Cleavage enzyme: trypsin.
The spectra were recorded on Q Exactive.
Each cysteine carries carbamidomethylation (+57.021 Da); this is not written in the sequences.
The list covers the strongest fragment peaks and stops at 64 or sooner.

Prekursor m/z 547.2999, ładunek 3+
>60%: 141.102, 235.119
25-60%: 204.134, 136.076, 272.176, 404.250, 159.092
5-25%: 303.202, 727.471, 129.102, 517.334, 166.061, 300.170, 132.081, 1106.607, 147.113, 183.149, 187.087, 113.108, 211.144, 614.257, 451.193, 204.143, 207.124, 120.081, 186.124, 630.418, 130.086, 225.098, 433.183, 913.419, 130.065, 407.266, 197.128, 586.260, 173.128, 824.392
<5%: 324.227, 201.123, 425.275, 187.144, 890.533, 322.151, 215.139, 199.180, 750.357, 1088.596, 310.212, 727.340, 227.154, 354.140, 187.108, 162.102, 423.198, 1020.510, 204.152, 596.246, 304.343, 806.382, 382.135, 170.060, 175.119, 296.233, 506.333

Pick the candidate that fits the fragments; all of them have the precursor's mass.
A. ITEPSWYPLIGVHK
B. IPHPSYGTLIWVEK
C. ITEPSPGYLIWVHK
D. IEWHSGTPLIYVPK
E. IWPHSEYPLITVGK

Answer: E

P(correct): 0.99
Peak identities: 235.119 PH internal | 204.134 y2 | 136.076 imm Y | 272.176 a2 | 404.250 y4 | 159.092 imm W | 303.202 y3 | 727.471 y7 | 129.102 y1-H2O | 517.334 y5 | 300.170 b2 | 1106.607 y10 | 147.113 y1 | 183.149 PL-CO internal | 211.144 PL internal | 614.257 PHSEY internal | 451.193 PHSE internal | 207.124 PH-CO internal | 186.124 y2-H2O | 630.418 y6 | 130.086 y1-NH3 | 225.098 HS internal | 913.419 b7 | 197.128 IT-H2O internal | 173.128 TV-CO internal | 324.227 PLI internal | 201.123 TV internal | 425.275 PLIT internal | 187.144 IT-CO internal | 890.533 y8 | 322.151 PHS internal | 215.139 IT internal | 750.357 b6 | 1088.596 y10-H2O | 354.140 HSE internal | 187.108 y2-NH3